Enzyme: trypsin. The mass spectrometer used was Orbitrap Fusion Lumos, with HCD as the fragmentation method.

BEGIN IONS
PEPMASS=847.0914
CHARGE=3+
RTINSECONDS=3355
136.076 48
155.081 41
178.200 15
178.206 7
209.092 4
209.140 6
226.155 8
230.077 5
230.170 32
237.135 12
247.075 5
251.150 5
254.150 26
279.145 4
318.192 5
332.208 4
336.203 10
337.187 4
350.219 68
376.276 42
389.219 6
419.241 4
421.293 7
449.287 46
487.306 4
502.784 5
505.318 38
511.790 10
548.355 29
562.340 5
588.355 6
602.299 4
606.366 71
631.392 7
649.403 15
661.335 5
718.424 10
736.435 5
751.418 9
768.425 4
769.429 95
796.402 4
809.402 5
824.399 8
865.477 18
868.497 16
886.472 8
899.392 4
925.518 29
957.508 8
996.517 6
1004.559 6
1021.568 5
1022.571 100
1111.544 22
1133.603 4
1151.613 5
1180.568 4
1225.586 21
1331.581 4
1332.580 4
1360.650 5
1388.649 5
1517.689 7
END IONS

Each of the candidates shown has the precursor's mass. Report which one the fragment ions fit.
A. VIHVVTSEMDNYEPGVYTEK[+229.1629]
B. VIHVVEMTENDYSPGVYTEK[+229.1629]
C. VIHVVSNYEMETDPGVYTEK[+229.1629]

VIHVVTSEMDNYEPGVYTEK[+229.1629], choice A. Matched b and y ion counts: 20 for A, 12 for B and 13 for C.

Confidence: 99%
Assignments: 376.276 (y1), 505.318 (y2), 606.366 (y3), 769.429 (y4), 868.497 (y5), 925.518 (y6), 1022.571 (y7), 511.790 (y7++), 1151.613 (y8), 350.219 (b3), 449.287 (b4), 548.355 (b5), 649.403 (b6), 736.435 (b7), 865.477 (b8), 996.517 (b9), 1111.544 (b10), 1225.586 (b11), 1388.649 (b12), 1517.689 (b13), 487.306 (y2-H2O), 588.355 (y3-H2O), 751.418 (y4-H2O), 1004.559 (y7-H2O), 502.784 (y7-H2O++), 1133.603 (y8-H2O), 332.208 (b3-H2O), 631.392 (b6-H2O), 718.424 (b7-H2O), 421.293 (a4), 1360.650 (a12), 155.081 (int PG), 209.140 (int HV-CO), 230.077 (int DN), 237.135 (int HV), 247.075 (int MD), 251.150 (int IH), 254.150 (int PGV), 336.203 (int HVV), 136.076 (Imm-Y), 230.170 (whole tag)